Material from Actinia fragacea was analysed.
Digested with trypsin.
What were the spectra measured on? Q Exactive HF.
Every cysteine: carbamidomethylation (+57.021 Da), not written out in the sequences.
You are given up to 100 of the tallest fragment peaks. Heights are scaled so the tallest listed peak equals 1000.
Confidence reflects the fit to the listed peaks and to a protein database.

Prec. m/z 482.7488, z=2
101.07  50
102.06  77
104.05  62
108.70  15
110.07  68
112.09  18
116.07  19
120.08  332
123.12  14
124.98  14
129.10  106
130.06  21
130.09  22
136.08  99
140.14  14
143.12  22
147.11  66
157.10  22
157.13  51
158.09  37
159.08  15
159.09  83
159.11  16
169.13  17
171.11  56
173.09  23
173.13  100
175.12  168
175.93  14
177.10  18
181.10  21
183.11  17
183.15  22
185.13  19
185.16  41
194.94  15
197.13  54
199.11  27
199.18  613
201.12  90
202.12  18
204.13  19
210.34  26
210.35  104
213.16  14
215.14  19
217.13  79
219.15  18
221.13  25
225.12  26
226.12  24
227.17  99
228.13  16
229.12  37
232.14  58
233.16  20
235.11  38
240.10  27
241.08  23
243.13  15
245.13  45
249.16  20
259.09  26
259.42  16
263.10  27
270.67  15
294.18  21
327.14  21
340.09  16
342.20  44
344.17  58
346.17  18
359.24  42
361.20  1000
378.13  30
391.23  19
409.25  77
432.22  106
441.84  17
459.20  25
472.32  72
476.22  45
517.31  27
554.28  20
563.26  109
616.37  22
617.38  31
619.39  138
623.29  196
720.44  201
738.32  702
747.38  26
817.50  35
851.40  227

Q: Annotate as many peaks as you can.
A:
- 175.12: y1
- 361.20: y2
- 476.22: y3
- 623.29: y4
- 738.32: y5
- 851.40: y6
- 227.17: b2
- 342.20: b3
- 158.09: y1-NH3
- 344.17: y2-NH3
- 459.20: y3-NH3
- 199.18: a2
- 201.12: int(LD-CO)
- 229.12: int(LD)
- 235.11: int(DF-CO)
- 263.10: int(DF)
- 378.13: int(DFD)
- 112.09: imm R-NH3
- 120.08: imm F
- 159.09: imm W

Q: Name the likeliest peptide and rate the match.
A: LLDFDWR [99%]

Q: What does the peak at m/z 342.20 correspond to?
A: Peak at m/z 342.20, assigned b3: the first 3 residues (LLD), charge 1+.

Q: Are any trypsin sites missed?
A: None were missed.